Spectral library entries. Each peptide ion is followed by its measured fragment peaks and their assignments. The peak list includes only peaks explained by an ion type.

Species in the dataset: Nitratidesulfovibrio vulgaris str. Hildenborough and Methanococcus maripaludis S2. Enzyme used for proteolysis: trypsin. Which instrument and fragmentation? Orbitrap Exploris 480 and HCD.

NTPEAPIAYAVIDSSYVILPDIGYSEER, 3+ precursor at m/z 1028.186
136.076=0.222 "Imm-Y" / 175.120=0.030 "y1" / 185.165=0.028 "internal-VI-CO" / 188.103=0.070 "a2" / 213.088=0.042 "internal-PD" / 213.160=0.034 "internal-VI" /
216.098=0.096 "b2" / 227.103=0.043 "internal-PE" / 298.140=0.097 "internal-PEA" / 326.170=0.028 "internal-LPD" / 399.227=0.035 "internal-AVID" / 495.218=0.035 "b5-H2O" /
508.278=0.045 "internal-PEAPI" / 520.235=0.032 "y4" / 533.247=0.132 "y9²⁺" / 589.790=0.055 "y10²⁺" / 615.347=0.030 "internal-PIAYAV" / 740.319=0.108 "y6" /
777.393=0.029 "y13²⁺" / 794.409=0.044 "b8" / 853.409=0.158 "y7" / 957.471=0.050 "b9" / 1010.507=0.031 "b10-H2O" / 1065.488=1.000 "y9" /
1127.572=0.084 "b11" / 1178.571=0.247 "y10" / 1180.597=0.029 "y21²⁺" / 1240.667=0.027 "b12" / 1291.658=0.246 "y11" / 1390.722=0.090 "y12" /
1511.739=0.042 "b15-H2O"
Confidence: 99%

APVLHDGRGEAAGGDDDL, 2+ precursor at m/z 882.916
110.072=0.073 "Imm-H" / 141.103=0.211 "a2" / 169.098=0.340 "b2" / 169.134=0.057 "internal-PV-CO" / 197.129=0.078 "internal-PV" / 247.129=0.057 "y2" /
250.156=0.108 "b3-H2O" / 251.151=0.052 "internal-LH" / 268.166=0.572 "b3" / 310.214=0.095 "internal-PVL" / 345.105=0.052 "internal-GGDD" / 353.256=0.195 "a4" /
381.251=0.271 "b4" / 490.316=0.145 "a5" / 518.311=0.270 "b5" / 552.286=0.118 "b11²⁺" / 587.805=0.172 "b12²⁺" / 591.226=0.141 "y6" /
616.314=0.110 "b13²⁺" / 633.338=0.287 "b6" / 644.825=0.085 "b14²⁺" / 662.264=0.136 "y7" / 683.786=0.186 "y14-H2O²⁺" / 692.792=0.429 "y14²⁺" /
702.339=0.382 "b15²⁺" / 733.305=0.134 "y8" / 749.335=0.396 "y15²⁺" / 759.853=0.475 "b16²⁺" / 798.870=0.110 "y16²⁺" / 808.361=0.105 "b17-H2O²⁺" /
817.366=1.000 "b17²⁺" / 838.388=0.067 "y17-H2O²⁺" / 846.467=0.103 "b8" / 847.395=0.440 "y17²⁺" / 873.913=0.653 "precursor-H2O²⁺" / 1032.525=0.227 "b10" /
1103.563=0.242 "b11" / 1132.490=0.490 "y12" / 1146.601=0.060 "a12" / 1174.603=0.237 "b12" / 1231.622=0.079 "b13" / 1247.520=0.592 "y13" /
1366.573=0.097 "y14-H2O" / 1367.558=0.054 "y14-NH3" / 1384.578=0.850 "y14" / 1497.661=0.305 "y15" / 1596.726=0.139 "y16"
Confidence: 99%